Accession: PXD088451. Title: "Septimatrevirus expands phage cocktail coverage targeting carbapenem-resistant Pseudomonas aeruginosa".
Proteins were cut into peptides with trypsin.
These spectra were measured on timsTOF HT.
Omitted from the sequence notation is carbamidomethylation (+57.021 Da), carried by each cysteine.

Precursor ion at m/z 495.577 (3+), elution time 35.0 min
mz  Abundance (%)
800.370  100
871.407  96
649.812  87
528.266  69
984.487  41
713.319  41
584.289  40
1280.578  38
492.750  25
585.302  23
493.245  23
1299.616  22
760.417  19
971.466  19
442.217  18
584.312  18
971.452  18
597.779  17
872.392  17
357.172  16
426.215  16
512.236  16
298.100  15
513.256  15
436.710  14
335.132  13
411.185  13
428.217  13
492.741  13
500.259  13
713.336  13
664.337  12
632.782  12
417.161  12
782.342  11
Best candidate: SVNEALASEASHNR
Posterior probability: 99%
Modifications: none; Chemical formula: C59H97N21O24; Monoisotopic mass: 1483.7015 Da; Share of listed intensity explained: 54%; From protein: Uncharacterized protein (A0A6M4B9V6); Protein positions: 160-173; Precursor neutral mass: 1483.709 Da
Interpreted peaks:
y6++	357.172
int NEAL	428.217
y9++	492.750
y4	513.256
y10++	528.266
y5	584.289
y12++	649.812
y6	713.336
y7	800.370
y8	871.407
y9	984.487